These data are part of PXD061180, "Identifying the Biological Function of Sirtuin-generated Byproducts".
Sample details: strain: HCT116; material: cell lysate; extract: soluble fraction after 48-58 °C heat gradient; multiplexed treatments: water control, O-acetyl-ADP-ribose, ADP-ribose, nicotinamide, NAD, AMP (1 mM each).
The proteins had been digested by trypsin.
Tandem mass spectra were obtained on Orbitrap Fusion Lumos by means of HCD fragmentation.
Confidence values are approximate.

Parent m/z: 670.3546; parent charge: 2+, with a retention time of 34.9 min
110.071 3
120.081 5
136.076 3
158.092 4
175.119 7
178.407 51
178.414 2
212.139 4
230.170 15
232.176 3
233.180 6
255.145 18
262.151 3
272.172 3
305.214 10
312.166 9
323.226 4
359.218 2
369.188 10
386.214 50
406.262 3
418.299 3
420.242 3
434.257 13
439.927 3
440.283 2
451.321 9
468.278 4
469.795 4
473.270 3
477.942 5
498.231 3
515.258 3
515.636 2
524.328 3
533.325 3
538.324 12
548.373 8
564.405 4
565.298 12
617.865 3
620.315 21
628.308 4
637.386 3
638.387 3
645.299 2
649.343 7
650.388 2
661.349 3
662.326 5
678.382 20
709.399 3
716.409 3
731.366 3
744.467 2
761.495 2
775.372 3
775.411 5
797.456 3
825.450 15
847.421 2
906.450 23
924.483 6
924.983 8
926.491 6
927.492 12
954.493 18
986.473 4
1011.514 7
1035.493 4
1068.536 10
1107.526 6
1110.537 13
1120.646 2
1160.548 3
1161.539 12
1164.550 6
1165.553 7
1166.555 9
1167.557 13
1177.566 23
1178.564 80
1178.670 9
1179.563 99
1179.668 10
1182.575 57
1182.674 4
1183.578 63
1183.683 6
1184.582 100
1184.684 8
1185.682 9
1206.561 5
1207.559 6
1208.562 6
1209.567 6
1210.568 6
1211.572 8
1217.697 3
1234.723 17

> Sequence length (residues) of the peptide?
Number of residues: 9.

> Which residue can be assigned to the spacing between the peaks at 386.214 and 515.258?
The gap is 129.044, which matches glutamate (E), residue mass 129.043.

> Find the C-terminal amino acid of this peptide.
The residue is arginine (R).

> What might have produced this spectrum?
[TMTpro]-EMLFEGGPR (99%)

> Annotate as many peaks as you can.
175.12 [y1], 272.17 [y2], 386.21 [y4], 515.26 [y5], 662.33 [y6], 775.41 [y7], 906.45 [y8], 434.26 [b1], 565.30 [b2], 678.38 [b3], 825.45 [b4], 954.49 [b5], 1011.51 [b6], 1068.54 [b7], 158.09 [y1-NH3], 255.15 [y2-NH3], 312.17 [y3-NH3], 369.19 [y4-NH3], 498.23 [y5-NH3], 645.30 [y6-NH3], 406.26 [a1], 650.39 [a3], 797.46 [a4], 661.35 [precursor-H2O^2], 120.08 [imm F], 305.21 [intact tag]